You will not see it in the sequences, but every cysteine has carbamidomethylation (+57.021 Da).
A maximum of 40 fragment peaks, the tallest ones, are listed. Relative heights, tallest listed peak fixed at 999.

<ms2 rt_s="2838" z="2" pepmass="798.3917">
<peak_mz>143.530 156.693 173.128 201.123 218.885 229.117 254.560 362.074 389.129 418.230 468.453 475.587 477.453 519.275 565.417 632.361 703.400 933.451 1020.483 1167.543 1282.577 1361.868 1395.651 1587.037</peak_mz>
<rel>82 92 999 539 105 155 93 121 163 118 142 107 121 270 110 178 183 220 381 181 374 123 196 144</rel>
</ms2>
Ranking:
1. SILDFSDDAITAAEK (prob. 99%)
Modifications: none
Elemental formula: C69H110N16O27
Mass error: -2.4 ppm
Cleavages seen: 9 of 14
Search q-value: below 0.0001
Annotation: 418.230 y_4, 519.275 y_5, 632.361 y_6, 703.400 y_7, 933.451 y_9, 1020.483 y_10, 1167.543 y_11, 1282.577 y_12, 1395.651 y_13, 201.123 b_2, 173.128 a_2, 229.117 LD internal, 389.129 SDDA internal

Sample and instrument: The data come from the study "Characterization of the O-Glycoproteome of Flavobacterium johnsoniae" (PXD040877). organism=Flavobacterium johnsoniae UW101. Experimental condition: strain: UW101; extract: SDS-PAGE gel bands, trypsin digest. Protease: trypsin. Instrument: Orbitrap Fusion Lumos.